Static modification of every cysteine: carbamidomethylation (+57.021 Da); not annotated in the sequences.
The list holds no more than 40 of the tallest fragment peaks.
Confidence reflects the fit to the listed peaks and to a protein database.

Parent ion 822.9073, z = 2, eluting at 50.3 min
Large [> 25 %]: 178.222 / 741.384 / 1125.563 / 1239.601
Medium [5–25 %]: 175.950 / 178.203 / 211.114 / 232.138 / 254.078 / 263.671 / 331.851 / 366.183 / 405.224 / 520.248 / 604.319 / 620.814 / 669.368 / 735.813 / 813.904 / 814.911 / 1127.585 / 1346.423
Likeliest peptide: K[GG]YNPTWHCIVGR
Conf.: good
PTMs: a diglycine remnant of ubiquitin on K1
Chemical formula: C73H109N23O19S
Calculated mass: 1643.7991 Da
Precursor error: +0.6 ppm
Explained intensity: 42%
Stretches of unproven order: K1-Y2, P4-W6, C8-V10, G11-R12
Fragment ions: {"232.138": "y2 +GR", "604.319": "y5 +CIV", "741.384": "y6 +H", "1125.563": "y9 +PTW", "1239.601": "y10 +N", "520.248": "b3 +K[GG]YN", "813.904": "precursor-18^2"}

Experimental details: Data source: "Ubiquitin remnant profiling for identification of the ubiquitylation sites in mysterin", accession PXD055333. The sample derives from Homo sapiens. Experimental condition: strain: HEK293T; material: cells; genotype: mysterin RING finger and ATPase mutant (H4014N/K2426A/K2775A) overexpression; extract: K-ε-GG ubiquitin remnant peptide enrichment. Proteins were cut into peptides with trypsin. How were the spectra acquired? On Orbitrap Fusion Lumos, using HCD.